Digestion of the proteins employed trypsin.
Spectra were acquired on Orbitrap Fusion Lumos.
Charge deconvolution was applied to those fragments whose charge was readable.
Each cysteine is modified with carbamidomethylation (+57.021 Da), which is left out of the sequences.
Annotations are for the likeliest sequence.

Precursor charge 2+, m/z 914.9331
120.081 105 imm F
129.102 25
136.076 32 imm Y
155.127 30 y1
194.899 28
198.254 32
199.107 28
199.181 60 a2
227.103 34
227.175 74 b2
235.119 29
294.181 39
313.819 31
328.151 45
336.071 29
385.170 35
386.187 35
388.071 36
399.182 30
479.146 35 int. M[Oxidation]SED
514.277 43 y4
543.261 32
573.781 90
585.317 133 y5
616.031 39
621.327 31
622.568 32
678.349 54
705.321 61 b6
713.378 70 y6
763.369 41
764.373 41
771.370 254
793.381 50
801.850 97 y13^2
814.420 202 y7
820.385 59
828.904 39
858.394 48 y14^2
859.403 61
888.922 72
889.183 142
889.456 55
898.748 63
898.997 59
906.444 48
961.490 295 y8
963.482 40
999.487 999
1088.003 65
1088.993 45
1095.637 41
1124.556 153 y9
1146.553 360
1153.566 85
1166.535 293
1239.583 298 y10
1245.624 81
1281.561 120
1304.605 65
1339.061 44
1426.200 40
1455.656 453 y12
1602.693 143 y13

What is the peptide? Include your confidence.
LLM[Oxidation]SEDYFTQAMEVK[Label:13C(6)15N(2)] (very strong, 99%)

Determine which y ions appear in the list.
y1, y4, y5, y6, y7, y8, y9, y10, y12, y13 and y14.

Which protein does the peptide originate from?
Leucine-rich PPR motif-containing protein, mitochondrial (LRPPRC, P42704), residues 1076 to 1090.

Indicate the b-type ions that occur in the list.
b2 and b6.